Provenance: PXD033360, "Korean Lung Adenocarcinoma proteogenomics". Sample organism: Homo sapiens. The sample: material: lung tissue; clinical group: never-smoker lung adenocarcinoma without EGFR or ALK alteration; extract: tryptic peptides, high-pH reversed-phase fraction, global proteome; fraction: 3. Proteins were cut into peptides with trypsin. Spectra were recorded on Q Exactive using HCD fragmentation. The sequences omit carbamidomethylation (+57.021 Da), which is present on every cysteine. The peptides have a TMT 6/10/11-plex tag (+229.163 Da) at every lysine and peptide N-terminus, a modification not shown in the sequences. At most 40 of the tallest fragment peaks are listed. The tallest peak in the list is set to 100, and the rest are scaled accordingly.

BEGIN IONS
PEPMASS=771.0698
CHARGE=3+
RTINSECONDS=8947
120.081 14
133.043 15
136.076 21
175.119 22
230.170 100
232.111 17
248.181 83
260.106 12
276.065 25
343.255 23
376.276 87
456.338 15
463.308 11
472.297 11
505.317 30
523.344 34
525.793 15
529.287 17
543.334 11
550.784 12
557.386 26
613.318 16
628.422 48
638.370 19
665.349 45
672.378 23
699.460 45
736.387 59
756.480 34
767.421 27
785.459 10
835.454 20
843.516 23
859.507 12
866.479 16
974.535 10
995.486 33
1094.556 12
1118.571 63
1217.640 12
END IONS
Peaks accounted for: [(133.043, "imm C(cam)"), (230.170, "cleaved tag"), (232.111, "internal-VC-CO"), (260.106, "internal-VC"), (276.065, "internal-CD"), (343.255, "b1"), (376.276, "y1"), (456.338, "b2"), (505.317, "y2"), (557.386, "b3"), (628.422, "b4"), (665.349, "y3"), (699.460, "b5"), (736.387, "y4"), (756.480, "b6"), (835.454, "y5"), (843.516, "b7"), (995.486, "y6"), (1094.556, "y7"), (1118.571, "b9"), (1217.640, "b10")]
Proposed sequence: ILTAAGSCDVVCVACEK [confident]
Molecular formula: C91[13C]8H169N23[15N]2O31S3
Calculated monoisotopic mass: 2310.1788 Da
Mass error: +3.8 ppm
Matched intensity: 66%
Bonds covered: 15 of 16
Protein: Protein HIRA (HIRA, P54198)
Protein positions: 738-754
Protein's organism: Homo sapiens
Residues whose order the peaks leave open: C8-D9